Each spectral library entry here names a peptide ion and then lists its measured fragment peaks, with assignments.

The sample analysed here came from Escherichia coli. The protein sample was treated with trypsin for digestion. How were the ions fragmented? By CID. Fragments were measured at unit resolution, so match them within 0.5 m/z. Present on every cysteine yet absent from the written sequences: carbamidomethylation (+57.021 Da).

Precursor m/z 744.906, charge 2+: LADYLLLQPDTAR
443.1 55
444.8 52
463.1 62 <b4>
470.2 77
471.1 66
517.1 54
519.2 64
540.9 52
541.9 104
552.5 69
557.1 59
559.1 999 <y5>
560.1 209 <y5 13C>
566.9 94
568.6 55
575.0 91
576.2 142 <b5>
591.9 55
593.0 170
594.6 68
598.8 107
600.9 70
606.1 76
613.0 73
614.1 62
617.1 55
621.5 73
624.3 61
625.1 93
626.8 87
630.9 108
631.9 86
637.9 110
640.2 54
644.1 81
646.4 101
652.4 60
654.2 55
663.1 100
664.1 92
664.9 96
666.6 73
669.0 165
670.1 78
671.1 178
671.9 109
674.0 69
677.3 55
678.4 66
679.1 76
681.2 615
682.3 83
683.2 103
684.0 69
686.0 62
687.2 567 <y6>
688.2 151 <y6 13C>
689.3 385 <b6>
690.2 179 <b6 13C>
691.1 151
693.8 56
696.7 89
699.3 211
700.7 185
701.5 96
705.0 102
706.6 63
707.5 78
708.3 150
709.1 247
713.2 122
714.1 62
715.0 91
718.2 121
720.4 70
722.9 157
724.4 110
725.1 64
726.3 175
727.1 913
728.1 188
729.3 82
730.2 78
732.3 86
733.3 224
734.9 101
735.9 433 <precursor-H2O++>
736.7 68
800.4 354 <y7>
801.4 79 <y7 13C>
802.4 522 <b7>
803.4 85 <b7 13C>
913.4 232 <y8>
914.4 128 <y8 13C>
930.4 725 <b8>
931.3 177 <b8 13C>
941.5 96
1026.4 85 <y9>
1034.9 57
1082.4 65
Posterior probability: 99%